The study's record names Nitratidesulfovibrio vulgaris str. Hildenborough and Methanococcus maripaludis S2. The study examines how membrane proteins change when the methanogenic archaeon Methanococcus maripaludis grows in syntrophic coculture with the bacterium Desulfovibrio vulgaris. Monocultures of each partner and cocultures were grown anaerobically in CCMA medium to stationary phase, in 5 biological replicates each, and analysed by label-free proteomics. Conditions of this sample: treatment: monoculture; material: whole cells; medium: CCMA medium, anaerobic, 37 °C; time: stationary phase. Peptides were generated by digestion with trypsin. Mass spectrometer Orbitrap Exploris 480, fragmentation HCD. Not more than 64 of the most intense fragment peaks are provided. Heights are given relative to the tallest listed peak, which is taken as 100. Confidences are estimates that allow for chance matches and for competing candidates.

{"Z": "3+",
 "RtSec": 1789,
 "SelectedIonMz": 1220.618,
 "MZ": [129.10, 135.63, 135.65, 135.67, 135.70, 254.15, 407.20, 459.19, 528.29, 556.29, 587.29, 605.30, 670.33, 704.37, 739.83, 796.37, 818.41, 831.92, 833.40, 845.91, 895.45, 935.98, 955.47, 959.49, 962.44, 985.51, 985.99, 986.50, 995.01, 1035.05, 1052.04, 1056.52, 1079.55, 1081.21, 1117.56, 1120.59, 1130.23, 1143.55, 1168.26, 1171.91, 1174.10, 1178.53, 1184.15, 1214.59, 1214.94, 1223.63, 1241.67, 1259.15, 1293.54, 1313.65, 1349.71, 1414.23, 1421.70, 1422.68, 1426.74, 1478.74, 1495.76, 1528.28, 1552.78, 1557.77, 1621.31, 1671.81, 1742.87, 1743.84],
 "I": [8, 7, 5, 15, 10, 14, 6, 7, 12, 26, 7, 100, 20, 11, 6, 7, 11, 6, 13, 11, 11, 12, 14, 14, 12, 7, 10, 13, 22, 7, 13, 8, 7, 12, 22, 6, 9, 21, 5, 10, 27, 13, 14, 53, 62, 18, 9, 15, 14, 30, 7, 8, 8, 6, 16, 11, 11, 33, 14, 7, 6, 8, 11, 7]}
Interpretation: GTLFHNYETDDKGIVVKANMIVASTHNVPTMEK
ID confidence: confident
Mods: none
Chemical formula: C160H255N43O51S2
Theoretical neutral mass: 3658.8124 Da
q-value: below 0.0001
Source protein: F420-non-reducing hydrogenase subunit alpha (vhuA, Q6LWL5)
Location: 375-407
Peak identities: {"129.10": "y(1)-H2O", "254.15": "b(3)-H2O", "407.20": "y(3)", "459.19": "PTME internal", "528.29": "a(5)", "556.29": "b(5)", "587.29": "y(5)-H2O", "605.30": "y(5)", "670.33": "b(6)", "704.37": "y(6)", "739.83": "b(13) 2+", "796.37": "b(14) 2+", "818.41": "y(7)", "833.40": "b(7)", "845.91": "b(15) 2+", "895.45": "b(16) 2+", "935.98": "y(17) 2+", "955.47": "y(8)", "959.49": "b(17) 2+", "962.44": "b(8)", "985.51": "y(18) 2+", "985.99": "b(18)-H2O 2+", "986.50": "b(18)-NH3 2+", "995.01": "b(18) 2+", "1035.05": "y(19) 2+", "1052.04": "b(19) 2+", "1056.52": "y(9)", "1117.56": "b(20) 2+", "1130.23": "y(30) 3+", "1143.55": "y(10)", "1174.10": "b(21) 2+", "1178.53": "b(10)", "1184.15": "y(22) 2+", "1214.59": "y(11)", "1214.94": "prec-NH3 3+", "1223.63": "b(22) 2+", "1241.67": "y(23) 2+", "1259.15": "b(23) 2+", "1293.54": "b(11)", "1313.65": "y(12)", "1349.71": "y(25) 2+", "1414.23": "y(26) 2+", "1421.70": "b(26) 2+", "1426.74": "y(13)", "1478.74": "b(27) 2+", "1495.76": "y(27) 2+", "1528.28": "b(28) 2+", "1552.78": "y(28) 2+", "1557.77": "y(14)", "1621.31": "y(29) 2+", "1671.81": "y(15)", "1742.87": "y(16)"}